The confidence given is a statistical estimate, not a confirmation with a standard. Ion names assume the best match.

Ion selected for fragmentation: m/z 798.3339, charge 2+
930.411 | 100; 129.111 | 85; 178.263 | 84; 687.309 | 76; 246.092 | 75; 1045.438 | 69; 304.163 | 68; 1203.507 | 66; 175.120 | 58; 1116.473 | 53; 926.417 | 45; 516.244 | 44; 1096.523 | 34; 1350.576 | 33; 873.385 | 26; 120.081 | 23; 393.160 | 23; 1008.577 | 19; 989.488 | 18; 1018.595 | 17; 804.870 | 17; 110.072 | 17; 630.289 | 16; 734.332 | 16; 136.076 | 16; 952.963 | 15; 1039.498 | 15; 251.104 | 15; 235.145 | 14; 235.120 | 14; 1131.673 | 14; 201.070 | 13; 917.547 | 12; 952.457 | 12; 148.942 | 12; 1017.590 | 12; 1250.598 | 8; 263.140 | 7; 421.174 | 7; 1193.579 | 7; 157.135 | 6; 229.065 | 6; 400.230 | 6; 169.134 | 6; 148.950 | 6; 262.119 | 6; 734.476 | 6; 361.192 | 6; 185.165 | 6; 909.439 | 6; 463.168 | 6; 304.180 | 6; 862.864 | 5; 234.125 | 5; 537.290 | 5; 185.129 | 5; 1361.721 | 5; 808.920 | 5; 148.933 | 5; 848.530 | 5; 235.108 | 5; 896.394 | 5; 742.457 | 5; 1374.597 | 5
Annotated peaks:
mz,ion
175.120,y1 +R
304.163,y2 +E
516.244,y4 +PD
630.289,y5 +N
687.309,y6 +G
873.385,y7 +W
930.411,y8 +G
1045.438,y9 +N(deam)
1116.473,y10 +A
1203.507,y11 +S
1350.576,y12 +F
246.092,b2 +MN
393.160,b3 +F
229.065,b2-NH3
463.168,b4-NH3
234.125,int NF-CO
235.108,int FS
262.119,int NF
421.174,int FSAN(deam)
120.081,imm. F
Sequence: MNFSAN(deam)GWGNPDER
Assignment confidence: high, 99%
Molecular formula: C67H94N20O24S
Precursor error: +3.9 ppm
Intensity explained: 54%
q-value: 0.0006
Protein: Alpha-galactoside ABC transporter, substrate-binding protein (agpA, Q2K083)
Residues: 386-399
Taxon: Rhizobium etli

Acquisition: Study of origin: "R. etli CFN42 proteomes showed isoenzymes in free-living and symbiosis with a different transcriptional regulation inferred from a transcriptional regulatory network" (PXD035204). The sample was prepared from Rhizobium etli CFN 42. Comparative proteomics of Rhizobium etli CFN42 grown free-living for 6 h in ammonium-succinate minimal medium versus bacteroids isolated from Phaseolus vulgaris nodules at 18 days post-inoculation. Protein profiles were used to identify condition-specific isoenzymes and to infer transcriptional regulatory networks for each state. Sample conditions: strain: CFN42; material: bacteroids from root nodules; setting: symbiosis with Phaseolus vulgaris; time: 18 days post-inoculation. Cleavage enzyme: trypsin. How were the spectra acquired? On LTQ, using HCD.